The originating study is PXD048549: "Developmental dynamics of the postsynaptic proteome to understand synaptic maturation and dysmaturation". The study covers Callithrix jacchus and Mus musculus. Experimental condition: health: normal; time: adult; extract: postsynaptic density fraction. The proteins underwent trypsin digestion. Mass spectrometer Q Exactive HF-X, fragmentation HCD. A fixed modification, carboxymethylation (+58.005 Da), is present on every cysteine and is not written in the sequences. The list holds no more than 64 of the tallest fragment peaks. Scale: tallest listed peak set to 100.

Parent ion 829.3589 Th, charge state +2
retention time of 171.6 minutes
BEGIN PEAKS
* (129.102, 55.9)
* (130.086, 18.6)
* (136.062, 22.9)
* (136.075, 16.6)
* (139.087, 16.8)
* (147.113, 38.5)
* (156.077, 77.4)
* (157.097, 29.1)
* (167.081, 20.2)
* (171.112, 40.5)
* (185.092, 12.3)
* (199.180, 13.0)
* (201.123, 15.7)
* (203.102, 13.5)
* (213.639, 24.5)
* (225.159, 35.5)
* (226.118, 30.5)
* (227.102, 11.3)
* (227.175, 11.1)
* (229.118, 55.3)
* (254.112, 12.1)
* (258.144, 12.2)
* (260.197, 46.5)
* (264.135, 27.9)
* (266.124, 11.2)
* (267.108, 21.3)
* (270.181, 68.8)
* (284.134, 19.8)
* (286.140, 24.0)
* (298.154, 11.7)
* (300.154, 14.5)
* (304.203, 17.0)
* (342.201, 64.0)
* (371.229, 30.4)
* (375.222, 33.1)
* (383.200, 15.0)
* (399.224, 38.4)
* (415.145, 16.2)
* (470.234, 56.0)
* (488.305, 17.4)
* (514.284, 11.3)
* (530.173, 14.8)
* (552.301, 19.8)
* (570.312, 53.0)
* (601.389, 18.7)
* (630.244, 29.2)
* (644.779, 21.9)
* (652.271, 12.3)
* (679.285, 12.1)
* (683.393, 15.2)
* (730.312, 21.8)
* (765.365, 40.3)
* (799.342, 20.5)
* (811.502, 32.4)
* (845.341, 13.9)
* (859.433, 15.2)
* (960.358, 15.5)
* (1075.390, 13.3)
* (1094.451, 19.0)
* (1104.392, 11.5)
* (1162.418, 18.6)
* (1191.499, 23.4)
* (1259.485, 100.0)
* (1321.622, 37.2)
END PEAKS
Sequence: LGVEPSDDDCVSVQH 0.99
PTMs: only the fixed ones
Share of listed intensity explained: 38%
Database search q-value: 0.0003
Neutral mass: 1656.703 Da
Order not fixed by the main ion series: L1-G2, C10-V11
Interpreted peaks:
156.077 → y1
171.112 → b2
266.124 → y2-18
267.108 → y2-17
270.181 → b3
284.134 → y2
286.140 → internal-GVE
371.229 → a4
383.200 → y3
399.224 → b4
415.145 → internal-PSDD
470.234 → y4
530.173 → internal-PSDDD
630.244 → y11^2+
730.312 → y6
845.341 → y7
960.358 → y8
1075.390 → y9
1162.418 → y10
1259.485 → y11